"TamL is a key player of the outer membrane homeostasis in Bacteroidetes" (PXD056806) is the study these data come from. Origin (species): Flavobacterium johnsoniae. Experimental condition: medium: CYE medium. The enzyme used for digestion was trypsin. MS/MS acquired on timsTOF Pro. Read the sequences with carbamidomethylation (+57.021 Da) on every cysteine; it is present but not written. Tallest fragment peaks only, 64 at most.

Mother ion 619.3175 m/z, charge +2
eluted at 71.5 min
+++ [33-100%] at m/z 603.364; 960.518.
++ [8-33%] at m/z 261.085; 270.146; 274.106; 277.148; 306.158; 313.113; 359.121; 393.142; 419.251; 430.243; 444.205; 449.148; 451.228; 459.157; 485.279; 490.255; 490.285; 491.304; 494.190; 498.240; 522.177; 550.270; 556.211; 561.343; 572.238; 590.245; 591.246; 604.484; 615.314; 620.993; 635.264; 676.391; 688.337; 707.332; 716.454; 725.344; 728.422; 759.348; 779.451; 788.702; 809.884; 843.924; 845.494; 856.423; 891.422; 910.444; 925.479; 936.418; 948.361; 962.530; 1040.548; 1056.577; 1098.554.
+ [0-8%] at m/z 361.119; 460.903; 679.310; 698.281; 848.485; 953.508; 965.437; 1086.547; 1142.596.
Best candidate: YNDELIALMR
Chance of being right: 0.99
Close rivals: none in contention
Calculated monoisotopic mass: 1236.6173 Da
Bonds covered: 7 of 9
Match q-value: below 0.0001
From protein: Uncharacterized protein (Fjoh_4288, A5FBW9)
Position in protein: 230-239
Measured neutral mass: 1236.620 Da
Order not shown by the fragments: Y1-N2, M9-R10
Annotation:
ion	m/z
b2-NH3	261.09
y2	306.16
int. NDE	359.12
b3	393.14
y3	419.25
y4	490.29
a4	494.19
b4	522.18
y5	603.36
b5	635.26
y6	716.45
y7	845.49
y8	960.52